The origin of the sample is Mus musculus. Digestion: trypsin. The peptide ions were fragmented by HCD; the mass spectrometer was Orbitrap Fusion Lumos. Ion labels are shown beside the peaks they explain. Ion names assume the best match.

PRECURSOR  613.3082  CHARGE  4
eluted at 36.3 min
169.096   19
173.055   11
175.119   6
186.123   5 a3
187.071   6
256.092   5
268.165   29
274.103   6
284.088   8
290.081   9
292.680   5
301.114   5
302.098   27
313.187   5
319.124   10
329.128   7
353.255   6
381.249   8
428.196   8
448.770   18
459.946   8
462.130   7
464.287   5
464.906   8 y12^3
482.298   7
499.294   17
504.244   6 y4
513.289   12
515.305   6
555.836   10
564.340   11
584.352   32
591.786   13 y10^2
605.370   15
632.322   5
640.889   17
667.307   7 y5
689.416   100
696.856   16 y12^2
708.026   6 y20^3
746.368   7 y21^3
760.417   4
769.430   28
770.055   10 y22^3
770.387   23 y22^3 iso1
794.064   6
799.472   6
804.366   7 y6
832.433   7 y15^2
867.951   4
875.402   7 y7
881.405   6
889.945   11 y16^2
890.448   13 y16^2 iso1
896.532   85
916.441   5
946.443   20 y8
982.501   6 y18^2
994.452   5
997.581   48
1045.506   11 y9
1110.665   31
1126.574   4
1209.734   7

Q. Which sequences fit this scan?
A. AAADSAGKN(+0.98)GLTPLHVAAHYDNQK, probability 0.95

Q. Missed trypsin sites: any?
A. The sequence shows 1: after K8.

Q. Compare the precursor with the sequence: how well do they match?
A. That is an error of +2.1 ppm, since the calculated m/z is 613.3069.